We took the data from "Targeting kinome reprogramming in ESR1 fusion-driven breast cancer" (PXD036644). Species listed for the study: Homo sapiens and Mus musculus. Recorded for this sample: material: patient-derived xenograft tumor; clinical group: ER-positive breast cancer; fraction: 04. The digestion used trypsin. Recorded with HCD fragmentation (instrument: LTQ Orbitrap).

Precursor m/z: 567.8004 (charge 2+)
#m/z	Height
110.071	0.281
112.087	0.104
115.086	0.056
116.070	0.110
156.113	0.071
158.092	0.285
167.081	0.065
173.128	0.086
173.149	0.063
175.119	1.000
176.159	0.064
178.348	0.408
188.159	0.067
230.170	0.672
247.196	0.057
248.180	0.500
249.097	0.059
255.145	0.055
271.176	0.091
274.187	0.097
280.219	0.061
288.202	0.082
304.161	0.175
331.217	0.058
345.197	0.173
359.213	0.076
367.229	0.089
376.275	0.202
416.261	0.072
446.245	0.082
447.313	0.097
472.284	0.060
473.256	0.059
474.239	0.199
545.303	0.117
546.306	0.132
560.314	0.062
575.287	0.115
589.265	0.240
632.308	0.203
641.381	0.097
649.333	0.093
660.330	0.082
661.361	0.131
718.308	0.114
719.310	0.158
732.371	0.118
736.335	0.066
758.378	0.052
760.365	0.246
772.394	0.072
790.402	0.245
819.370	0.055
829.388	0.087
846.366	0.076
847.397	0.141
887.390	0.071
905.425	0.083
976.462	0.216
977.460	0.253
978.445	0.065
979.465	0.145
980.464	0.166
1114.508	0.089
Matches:
- [TMT6plex]-DETGQSLR	confident, 99%
Chemical formula: C43[13C]4H80N13[15N]O18 | Calculated mass: 1133.5880 Da | Mass error: -1.5 ppm | Matched intensity: 43% | Cleavages seen: 7 of 7 | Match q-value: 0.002 | Order taken from the database: none
Peak assignments: 175.119 y1; 288.202 y2; 560.314 y5; 661.361 y6; 790.402 y7; 345.197 b1; 474.239 b2; 575.287 b3; 632.308 b4; 760.365 b5; 847.397 b6; 158.092 y1-NH3; 271.176 y2-NH3; 772.394 y7-H2O; 829.388 b6-H2O; 446.245 a2; 732.371 a5; 112.087 imm R-NH3; 230.170 tag ion